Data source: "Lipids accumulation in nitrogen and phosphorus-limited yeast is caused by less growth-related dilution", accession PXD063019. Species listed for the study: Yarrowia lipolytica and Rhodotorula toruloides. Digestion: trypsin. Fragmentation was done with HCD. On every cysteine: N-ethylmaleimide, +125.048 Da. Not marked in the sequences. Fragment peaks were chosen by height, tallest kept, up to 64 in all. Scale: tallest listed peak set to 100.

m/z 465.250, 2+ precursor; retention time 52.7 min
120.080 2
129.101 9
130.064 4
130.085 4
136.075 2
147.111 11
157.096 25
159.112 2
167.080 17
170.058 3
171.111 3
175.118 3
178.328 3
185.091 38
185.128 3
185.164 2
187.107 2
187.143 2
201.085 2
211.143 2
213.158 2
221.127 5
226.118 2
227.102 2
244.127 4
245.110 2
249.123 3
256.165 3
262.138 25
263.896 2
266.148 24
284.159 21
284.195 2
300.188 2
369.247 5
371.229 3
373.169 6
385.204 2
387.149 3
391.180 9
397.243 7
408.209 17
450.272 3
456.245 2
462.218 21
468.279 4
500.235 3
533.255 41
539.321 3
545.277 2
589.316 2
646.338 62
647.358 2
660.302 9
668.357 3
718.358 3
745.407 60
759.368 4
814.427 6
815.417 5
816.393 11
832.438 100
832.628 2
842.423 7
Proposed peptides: {"PSVLAAEDK": 0.99}
Modified residues: none; Bonds covered: 8 of 8; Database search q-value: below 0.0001; Observed mass: 928.485 Da; Specificity: one end was not made by the enzyme; Stretches of unproven order: none
Fragment assignments: 129.101 is y1-H2O, 130.085 is y1-NH3, 147.111 is y1, 157.096 is a2, 159.112 is int SV-CO, 167.080 is b2-H2O, 185.091 is b2, 185.128 is int LA, 185.164 is int VL-CO, 187.107 is int SV, 201.085 is int AE, 213.158 is int VL, 244.127 is y2-H2O, 245.110 is y2-NH3, 256.165 is a3, 262.138 is y2, 266.148 is b3-H2O, 284.159 is b3, 284.195 is int VLA, 300.188 is int SVL, 369.247 is a4, 371.229 is int SVLA, 373.169 is y3-H2O, 385.204 is int LAAE, 387.149 is int AAED, 391.180 is y3, 397.243 is b4, 408.209 is y8-NH3^2, 450.272 is b5-H2O, 456.245 is prec-H2O^2, 462.218 is y4, 468.279 is b5, 533.255 is y5, 539.321 is b6, 646.338 is y6, 668.357 is b7, 745.407 is y7, 814.427 is y8-H2O, 815.417 is y8-NH3, 832.438 is y8